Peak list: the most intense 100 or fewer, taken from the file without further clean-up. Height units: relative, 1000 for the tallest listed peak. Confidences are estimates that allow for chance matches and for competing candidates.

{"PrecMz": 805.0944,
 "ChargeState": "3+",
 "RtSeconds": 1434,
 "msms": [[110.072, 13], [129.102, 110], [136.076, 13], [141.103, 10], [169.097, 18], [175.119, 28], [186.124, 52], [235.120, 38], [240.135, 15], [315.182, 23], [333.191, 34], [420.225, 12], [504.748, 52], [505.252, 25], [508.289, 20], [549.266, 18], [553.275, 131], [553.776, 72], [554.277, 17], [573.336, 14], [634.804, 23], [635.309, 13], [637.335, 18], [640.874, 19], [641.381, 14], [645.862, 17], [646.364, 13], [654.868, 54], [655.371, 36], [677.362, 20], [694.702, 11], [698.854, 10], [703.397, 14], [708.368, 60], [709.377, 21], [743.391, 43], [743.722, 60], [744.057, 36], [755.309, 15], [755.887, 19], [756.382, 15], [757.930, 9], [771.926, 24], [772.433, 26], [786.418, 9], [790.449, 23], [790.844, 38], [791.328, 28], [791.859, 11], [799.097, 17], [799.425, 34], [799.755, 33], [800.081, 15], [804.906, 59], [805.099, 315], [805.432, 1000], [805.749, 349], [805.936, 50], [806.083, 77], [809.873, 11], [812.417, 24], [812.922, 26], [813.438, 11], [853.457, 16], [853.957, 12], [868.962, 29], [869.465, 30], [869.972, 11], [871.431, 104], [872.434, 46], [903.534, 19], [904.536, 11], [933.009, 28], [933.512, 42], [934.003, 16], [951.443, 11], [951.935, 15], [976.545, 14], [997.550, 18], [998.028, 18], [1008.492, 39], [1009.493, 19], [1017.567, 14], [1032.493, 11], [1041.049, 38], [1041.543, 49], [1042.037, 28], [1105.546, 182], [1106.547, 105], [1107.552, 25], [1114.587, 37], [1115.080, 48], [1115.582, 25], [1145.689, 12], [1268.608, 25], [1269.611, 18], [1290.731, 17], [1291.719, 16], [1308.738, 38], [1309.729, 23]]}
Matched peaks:
mz,ion
110.072,imm. H
136.076,imm. Y
169.097,b2-NH3
175.119,y1
186.124,b2
235.120,int PH
315.182,b3-H2O
333.191,b3
420.225,b4
504.748,y8²⁺
505.252,y8²⁺ isotope
508.289,y4
549.266,b5
553.275,y9²⁺
553.776,y9²⁺ isotope
554.277,y9²⁺ 2nd isotope
573.336,b10²⁺
634.804,y10²⁺
635.309,y10²⁺ isotope
637.335,y5
645.862,b11-H2O²⁺
646.364,b11-H2O²⁺ isotope
654.868,b11²⁺
655.371,b11²⁺ isotope
677.362,b6
698.854,y11²⁺
703.397,b12²⁺
708.368,y6
709.377,y6 isotope
743.391,y18³⁺
743.722,y18³⁺ isotope
744.057,y18³⁺ 2nd isotope
755.887,y12²⁺
756.382,y12²⁺ isotope
771.926,b13²⁺
772.433,b7-H2O
790.449,b7
799.097,prec-H2O³⁺
799.425,prec-NH3³⁺
799.755,prec-NH3³⁺ isotope
805.099,prec³⁺
812.417,y13²⁺
812.922,y13²⁺ isotope
853.457,b14²⁺
853.957,b14²⁺ isotope
868.962,y14²⁺
869.465,y14²⁺ isotope
869.972,y14²⁺ 2nd isotope
871.431,y7
872.434,y7 isotope
903.534,b8
904.536,b8 isotope
933.009,y15²⁺
933.512,y15²⁺ isotope
1008.492,y8
1009.493,y8 isotope
1017.567,b9
1041.049,y17²⁺
1041.543,y17²⁺ isotope
1042.037,y17²⁺ 2nd isotope
1105.546,y9
1106.547,y9 isotope
1107.552,y9 2nd isotope
1114.587,y18²⁺
1115.080,y18²⁺ isotope
1115.582,y18²⁺ 2nd isotope
1268.608,y10
1269.611,y10 isotope
1290.731,b11-H2O
1308.738,b11
ID: GKFSEKLLNKYPHYAEAYVR
How sure: very strong, 99%
Monoisotopic mass: 2412.2590 Da | Precursor error: +1.0 ppm | Intensity explained: 57% | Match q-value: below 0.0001 | Protein: Uncharacterized protein (Amuc_2112, B2UPP3) | Observed mass: 2412.261 Da | Residues the ladder does not order: G1-K2, A17-V19

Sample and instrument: Biological source: Akkermansia muciniphila ATCC BAA-835. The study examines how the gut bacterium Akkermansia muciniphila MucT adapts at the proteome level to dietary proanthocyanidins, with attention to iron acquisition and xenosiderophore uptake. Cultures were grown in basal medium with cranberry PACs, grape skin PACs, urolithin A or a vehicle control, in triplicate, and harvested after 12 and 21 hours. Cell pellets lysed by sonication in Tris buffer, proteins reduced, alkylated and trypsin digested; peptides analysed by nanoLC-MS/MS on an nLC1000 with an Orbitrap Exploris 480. Sample details: strain: MucT (ATCC BAA-835); material: cells; medium: basal medium; treatment: vehicle control; time: 12 h. Proteins were cut into peptides with trypsin. Fragmentation: HCD; instrument: Orbitrap Exploris 480.